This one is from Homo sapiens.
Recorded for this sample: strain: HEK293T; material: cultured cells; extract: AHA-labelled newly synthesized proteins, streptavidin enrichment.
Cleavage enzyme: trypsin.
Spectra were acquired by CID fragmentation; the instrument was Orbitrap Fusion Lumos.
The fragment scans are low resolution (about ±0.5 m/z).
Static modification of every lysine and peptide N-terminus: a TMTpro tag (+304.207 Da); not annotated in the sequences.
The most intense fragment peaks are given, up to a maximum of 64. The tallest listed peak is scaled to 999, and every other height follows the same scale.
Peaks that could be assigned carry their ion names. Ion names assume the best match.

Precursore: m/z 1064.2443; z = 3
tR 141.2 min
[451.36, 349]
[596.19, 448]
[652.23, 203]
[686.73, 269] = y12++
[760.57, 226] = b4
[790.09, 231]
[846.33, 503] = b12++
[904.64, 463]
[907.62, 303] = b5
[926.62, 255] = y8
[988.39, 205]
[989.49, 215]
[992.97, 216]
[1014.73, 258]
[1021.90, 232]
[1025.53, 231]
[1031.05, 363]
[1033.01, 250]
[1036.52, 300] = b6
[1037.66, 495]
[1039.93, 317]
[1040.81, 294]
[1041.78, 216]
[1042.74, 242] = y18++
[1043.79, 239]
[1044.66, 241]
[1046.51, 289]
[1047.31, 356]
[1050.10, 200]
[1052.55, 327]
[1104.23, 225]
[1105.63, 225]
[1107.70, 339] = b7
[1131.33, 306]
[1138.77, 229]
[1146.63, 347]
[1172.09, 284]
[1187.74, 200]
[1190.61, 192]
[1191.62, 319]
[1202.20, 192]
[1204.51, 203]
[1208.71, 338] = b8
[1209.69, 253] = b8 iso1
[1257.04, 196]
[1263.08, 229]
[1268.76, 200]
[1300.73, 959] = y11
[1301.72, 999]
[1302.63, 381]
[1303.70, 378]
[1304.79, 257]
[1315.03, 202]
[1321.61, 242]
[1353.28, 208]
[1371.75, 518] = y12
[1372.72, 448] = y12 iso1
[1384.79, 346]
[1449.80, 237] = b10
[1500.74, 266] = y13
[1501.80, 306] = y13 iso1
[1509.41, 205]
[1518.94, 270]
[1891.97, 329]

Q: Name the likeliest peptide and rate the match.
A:
#1 IQLTFEATLQQLEAPYNSDTVLVHR, 0.90

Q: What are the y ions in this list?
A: y8, y11, y12, y13 and y18.

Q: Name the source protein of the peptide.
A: Lysine-specific histone demethylase 1A (KDM1A, O60341), residues 227 to 251.